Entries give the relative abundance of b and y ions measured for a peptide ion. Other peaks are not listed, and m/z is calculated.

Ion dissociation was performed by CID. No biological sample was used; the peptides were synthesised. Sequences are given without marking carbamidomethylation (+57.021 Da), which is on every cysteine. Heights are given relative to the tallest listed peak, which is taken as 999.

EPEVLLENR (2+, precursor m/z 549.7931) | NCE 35
175.119	20	y1
289.162	240	y2
322.690	20	y5++
418.204	679	y3
436.745	999	y7++
531.289	819	y4
568.298	10	b5
644.373	569	y5
681.382	10	b6
743.441	80	y6
810.424	10	b7
872.484	20	y7

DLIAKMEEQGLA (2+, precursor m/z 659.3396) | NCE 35
229.118	70	b2
260.160	20	y3
342.202	80	b3
388.219	70	y4
413.239	70	b4
517.262	70	y5
529.763	30	b9++
541.334	140	b5
545.284	60	y10++
558.274	759	b10++
614.816	999	b11++
646.304	50	y6
672.375	40	b6
777.345	60	y7
801.417	160	b7
905.440	70	y8
930.460	150	b8
976.477	120	y9
1058.519	100	b9
1089.561	30	y10
1115.540	679	b10

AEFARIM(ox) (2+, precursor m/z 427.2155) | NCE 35
166.053	30	y1
201.087	400	b2
279.137	80	y2
327.176	220	y5++
348.155	100	b3
391.697	40	y6++
419.193	80	b4
435.238	80	y3
506.276	230	y4
575.294	80	b5
653.344	999	y5
688.378	60	b6

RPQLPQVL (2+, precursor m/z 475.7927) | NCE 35
231.170	90	y2
254.161	40	b2
360.711	150	b6++
382.220	10	b3
410.245	999	b7++
456.282	150	y4
495.304	180	b4
697.424	20	y6
720.415	330	b6
819.484	130	b7

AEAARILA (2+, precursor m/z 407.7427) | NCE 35
201.087	160	b2
203.139	20	y2
272.124	30	b3
306.677	10	b6++
343.161	20	b4
363.219	999	b7++
372.224	20	y7++
472.324	20	y4
499.262	20	b5
543.361	50	y5
612.346	50	b6
614.398	330	y6
725.430	180	b7

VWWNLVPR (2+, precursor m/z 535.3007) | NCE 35
175.119	145	y1
242.666	48	y4++
272.172	612	y2
286.155	419	b2
371.240	467	y3
392.727	81	y6++
472.234	242	b3
484.324	145	y4
485.767	177	y7++
586.277	64	b4
598.367	226	y5
699.361	226	b5
784.446	999	y6
798.430	370	b6
895.482	97	b7

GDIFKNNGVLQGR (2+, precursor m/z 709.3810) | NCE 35
232.140	81	y2
286.140	128	b3
360.199	128	y3
395.198	23	b7++
433.208	93	b4
473.283	302	y4
493.281	232	y9++
561.303	46	b5
566.815	430	y10++
572.352	93	y5
622.325	23	b12++
623.357	987	y11++
629.373	232	y6
675.346	128	b6
680.870	116	y12++
743.416	337	y7
789.389	46	b7
846.410	23	b8
857.459	999	y8
945.479	81	b9
985.554	290	y9
1058.563	35	b10
1132.622	105	y10
1186.621	58	b11
1243.643	35	b12

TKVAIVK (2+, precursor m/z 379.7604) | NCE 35
147.113	70	y1
230.150	190	b2
246.181	50	y2
329.218	160	b3
359.265	30	y3
400.255	20	b4
430.302	200	y4
513.340	50	b5
529.371	999	y5
612.408	120	b6
657.466	20	y6